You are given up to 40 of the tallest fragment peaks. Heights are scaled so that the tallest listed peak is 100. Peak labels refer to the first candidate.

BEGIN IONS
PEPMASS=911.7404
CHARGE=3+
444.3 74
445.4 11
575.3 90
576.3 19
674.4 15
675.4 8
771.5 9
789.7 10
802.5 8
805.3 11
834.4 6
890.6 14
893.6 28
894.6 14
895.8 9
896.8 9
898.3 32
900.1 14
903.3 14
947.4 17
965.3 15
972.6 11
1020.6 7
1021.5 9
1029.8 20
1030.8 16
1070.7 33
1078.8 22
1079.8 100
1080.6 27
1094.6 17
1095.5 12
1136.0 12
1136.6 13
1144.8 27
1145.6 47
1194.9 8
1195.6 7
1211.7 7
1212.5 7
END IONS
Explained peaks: 444.3 y4, 674.4 y6 +VM, 805.3 y7 +M, 893.6 y17^2+, 972.6 y19^2+ +SA, 947.4 b10, 1094.6 b11 +F, 1195.6 b12 +T, 900.1 b19^2+, 1029.8 b21^2+ +EM, 771.5 b8-18, 575.3 y5 or b6, 1070.7 b22-18^2+ or y21-18^2+, 1079.8 y21^2+ or b22^2+, 445.4 y4 13C, 675.4 y6 13C, 1095.5 b11 13C
Candidates:
1. TTDVTGTISAFTADDGSSAEMVMPGDR via the M+1 peak, 0.90
Modifications: none
Calculated mass: 2731.1953 Da
Explained intensity: 57%
Bond coverage: 8 of 26
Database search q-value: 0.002
Protein match: Elongation factor Tu (tuf, B1XI63)
Position in protein: 345-371
Residues the ladder does not order: T1-I8, S9-A10, A13-A19, V22-M23, P24-R27

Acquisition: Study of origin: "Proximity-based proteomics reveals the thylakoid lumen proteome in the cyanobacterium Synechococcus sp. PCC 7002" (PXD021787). Species in the dataset: Synechococcus sp. and Picosynechococcus sp. PCC 7002. APEX2 proximity labelling was used to map the thylakoid lumen proteome of the cyanobacterium Synechococcus sp. PCC 7002. Biotinylated proteins from cells expressing lumen-targeted PsbU-APEX2 were compared with those from cells expressing cytoplasmic GFP-APEX2 (two independent samples each) by label-free proteomics. Experimental condition: strain: PCC 7002; material: cells; medium: A+ medium, 37 °C, continuous light; treatment: biotin-phenol 2.5 mM 30 min then H2O2 10 mM 1 min (APEX2 labelling); extract: streptavidin enrichment of biotinylated proteins, on-bead trypsin digest. The enzyme used for digestion was trypsin. The instrument was Q Exactive HF-X. Fragments were measured at unit resolution, so match them within 0.5 m/z.